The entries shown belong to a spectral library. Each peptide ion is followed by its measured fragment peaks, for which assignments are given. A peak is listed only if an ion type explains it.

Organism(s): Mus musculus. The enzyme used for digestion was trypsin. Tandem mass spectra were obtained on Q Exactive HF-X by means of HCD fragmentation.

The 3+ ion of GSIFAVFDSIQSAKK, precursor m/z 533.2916
  120.081 10000 F immonium
  129.102 2214 y1-18
  240.134 4627 b3-18
  318.182 2247 FAV internal
  332.197 1300 IFA internal
  350.135 595 FDS internal
  362.173 585 VFD internal
  419.230 868 SIFA internal
  433.278 1714 y4
  512.278 2721 y9^2
  561.336 1905 y5
  561.812 1963 y10^2
  597.327 2184 y11^2
  670.867 1737 y12^2
  674.420 911 y6
  761.451 3229 y7
  876.479 5240 y8
  1005.538 437 y9-18
  1006.522 375 y9-17
  1023.547 7399 y9
  1122.614 1810 y10
ID confidence: 99%

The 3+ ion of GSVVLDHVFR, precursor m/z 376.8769
  86.097 10000 L/I immonium
  110.072 2189 H immonium
  120.081 4287 F immonium
  226.119 616 b3-18
  279.661 1245 y4^2
  337.174 930 y5^2
  393.717 1436 y6^2
  421.255 998 y3
  443.250 1327 y7^2
  558.314 1532 y4
  673.342 1766 y5
  786.425 1053 y6
  885.501 165 y7
ID confidence: 99%